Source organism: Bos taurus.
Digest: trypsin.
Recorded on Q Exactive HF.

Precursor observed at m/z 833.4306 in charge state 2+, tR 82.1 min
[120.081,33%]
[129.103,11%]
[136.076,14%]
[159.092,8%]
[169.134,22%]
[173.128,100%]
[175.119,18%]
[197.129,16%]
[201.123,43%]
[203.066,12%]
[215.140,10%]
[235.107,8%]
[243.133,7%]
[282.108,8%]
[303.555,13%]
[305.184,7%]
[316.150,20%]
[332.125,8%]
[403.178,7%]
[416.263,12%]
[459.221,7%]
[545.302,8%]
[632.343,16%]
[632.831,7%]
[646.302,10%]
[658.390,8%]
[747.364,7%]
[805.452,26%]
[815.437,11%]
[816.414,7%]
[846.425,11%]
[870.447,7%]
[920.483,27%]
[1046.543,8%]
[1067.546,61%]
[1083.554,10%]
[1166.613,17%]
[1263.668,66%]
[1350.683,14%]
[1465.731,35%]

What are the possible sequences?
TVDSPVFDFLELQR
How sure: firm

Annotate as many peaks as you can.
120.081 (Imm-F), 169.134 (internal PV-28), 173.128 (a2), 175.119 (y1), 197.129 (internal PV), 201.123 (b2), 203.066 (internal DS), 215.140 (internal LE-28), 243.133 (internal LE), 316.150 (b3), 403.178 (b4), 416.263 (y3), 459.221 (internal PVFD), 545.302 (y4), 632.343 (y10(2+)), 658.390 (y5), 805.452 (y6), 920.483 (y7), 1067.546 (y8), 1166.613 (y9), 1263.668 (y10), 1350.683 (y11), 1465.731 (y12)

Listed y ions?
y1, y3, y4, y5, y6, y7, y8, y9, y10, y11 and y12.

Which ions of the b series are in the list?
b2, b3 and b4.

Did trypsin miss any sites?
No missed sites.